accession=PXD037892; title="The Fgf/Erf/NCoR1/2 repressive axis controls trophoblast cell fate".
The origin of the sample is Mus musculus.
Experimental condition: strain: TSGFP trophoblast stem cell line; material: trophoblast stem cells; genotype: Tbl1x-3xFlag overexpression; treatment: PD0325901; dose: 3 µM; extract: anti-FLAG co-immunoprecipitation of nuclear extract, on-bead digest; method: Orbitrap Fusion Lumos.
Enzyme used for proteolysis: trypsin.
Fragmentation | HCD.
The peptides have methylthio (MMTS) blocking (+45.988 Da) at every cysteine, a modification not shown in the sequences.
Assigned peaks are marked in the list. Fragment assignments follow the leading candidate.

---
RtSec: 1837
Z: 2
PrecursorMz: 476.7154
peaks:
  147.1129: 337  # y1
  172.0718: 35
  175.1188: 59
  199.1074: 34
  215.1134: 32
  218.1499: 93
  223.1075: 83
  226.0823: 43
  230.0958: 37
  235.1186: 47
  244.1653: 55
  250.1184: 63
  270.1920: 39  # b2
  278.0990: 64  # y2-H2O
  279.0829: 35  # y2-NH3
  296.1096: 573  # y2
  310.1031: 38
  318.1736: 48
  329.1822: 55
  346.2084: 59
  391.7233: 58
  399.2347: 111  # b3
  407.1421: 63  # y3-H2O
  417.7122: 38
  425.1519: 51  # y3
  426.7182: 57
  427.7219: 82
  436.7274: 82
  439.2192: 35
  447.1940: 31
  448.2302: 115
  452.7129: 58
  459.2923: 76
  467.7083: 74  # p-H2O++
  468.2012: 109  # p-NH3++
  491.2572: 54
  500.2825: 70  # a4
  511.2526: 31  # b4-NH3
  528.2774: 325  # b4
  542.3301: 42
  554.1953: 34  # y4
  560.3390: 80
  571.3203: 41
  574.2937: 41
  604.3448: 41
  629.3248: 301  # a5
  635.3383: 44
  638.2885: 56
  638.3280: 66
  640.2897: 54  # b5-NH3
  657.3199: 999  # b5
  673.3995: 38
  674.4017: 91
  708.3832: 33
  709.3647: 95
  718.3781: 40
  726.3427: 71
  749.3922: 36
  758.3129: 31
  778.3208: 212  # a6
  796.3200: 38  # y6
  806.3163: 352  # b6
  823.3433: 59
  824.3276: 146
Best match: RLEEECK, probability 0.99
Mods: only the fixed ones
Monoisotopic mass: 951.4154 Da
Precursor mass error: +0.9 ppm
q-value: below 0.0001
Protein match: Actin filament-associated protein 1 (Afap1, Q80YS6)
Residues: 618-624
Organism: Mus musculus
Order taken from the database: none